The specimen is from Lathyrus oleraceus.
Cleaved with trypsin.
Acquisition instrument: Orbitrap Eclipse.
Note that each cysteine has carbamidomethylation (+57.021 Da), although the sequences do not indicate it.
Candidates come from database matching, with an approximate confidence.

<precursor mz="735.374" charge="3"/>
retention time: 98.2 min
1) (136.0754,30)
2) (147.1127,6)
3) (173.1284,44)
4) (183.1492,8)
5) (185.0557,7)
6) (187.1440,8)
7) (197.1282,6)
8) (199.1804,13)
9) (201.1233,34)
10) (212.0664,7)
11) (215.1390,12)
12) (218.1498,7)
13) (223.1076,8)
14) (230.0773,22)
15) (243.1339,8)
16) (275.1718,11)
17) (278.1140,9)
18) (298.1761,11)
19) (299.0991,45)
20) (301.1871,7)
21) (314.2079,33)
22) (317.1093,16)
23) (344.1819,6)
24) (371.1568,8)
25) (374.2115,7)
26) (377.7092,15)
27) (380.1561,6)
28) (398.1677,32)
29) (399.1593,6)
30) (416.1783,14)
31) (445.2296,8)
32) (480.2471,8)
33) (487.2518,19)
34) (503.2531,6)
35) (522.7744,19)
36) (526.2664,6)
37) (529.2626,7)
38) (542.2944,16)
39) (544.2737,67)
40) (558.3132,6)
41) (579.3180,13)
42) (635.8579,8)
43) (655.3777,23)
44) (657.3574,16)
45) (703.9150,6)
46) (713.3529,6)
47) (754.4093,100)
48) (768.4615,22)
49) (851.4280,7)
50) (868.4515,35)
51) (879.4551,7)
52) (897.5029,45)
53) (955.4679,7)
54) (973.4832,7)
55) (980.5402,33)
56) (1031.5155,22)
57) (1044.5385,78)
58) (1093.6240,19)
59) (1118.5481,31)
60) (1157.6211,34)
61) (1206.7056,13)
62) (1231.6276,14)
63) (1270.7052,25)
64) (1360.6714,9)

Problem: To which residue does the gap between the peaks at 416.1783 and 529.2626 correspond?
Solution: A gap of 113.0843 fits leucine or isoleucine (L/I), residue mass 113.0841.

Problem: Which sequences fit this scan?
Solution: DNSVITTLELSYNPIGPDGAK, probability 99%

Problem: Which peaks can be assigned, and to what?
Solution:
- 136.0754: immonium Y
- 147.1127: y1
- 187.1440: internal IT-CO
- 197.1282: internal IT-H2O
- 201.1233: y2-NH3
- 212.0664: b2-H2O
- 215.1390: internal IT
- 218.1498: y2
- 230.0773: b2
- 243.1339: internal LE
- 275.1718: y3
- 278.1140: internal YN
- 299.0991: b3-H2O
- 314.2079: internal VIT
- 317.1093: b3
- 344.1819: internal TLE
- 377.7092: y8++
- 398.1677: b4-H2O
- 416.1783: b4
- 445.2296: internal TTLE
- 480.2471: internal PIGPD
- 487.2518: y5
- 526.2664: y6-H2O
- 529.2626: b5
- 544.2737: y6
- 657.3574: y7
- 713.3529: b7-H2O
- 754.4093: y8
- 851.4280: y9-NH3
- 868.4515: y9
- 955.4679: b9-H2O
- 973.4832: b9
- 1031.5155: y10
- 1118.5481: y11
- 1231.6276: y12
- 1360.6714: y13

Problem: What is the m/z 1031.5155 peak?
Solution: m/z 1031.5155 is identified as y10, representing the last 10 residues (YNPIGPDGAK), charge 1+.

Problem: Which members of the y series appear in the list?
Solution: y1, y2, y3, y5, y6, y7, y8, y9, y10, y11, y12 and y13.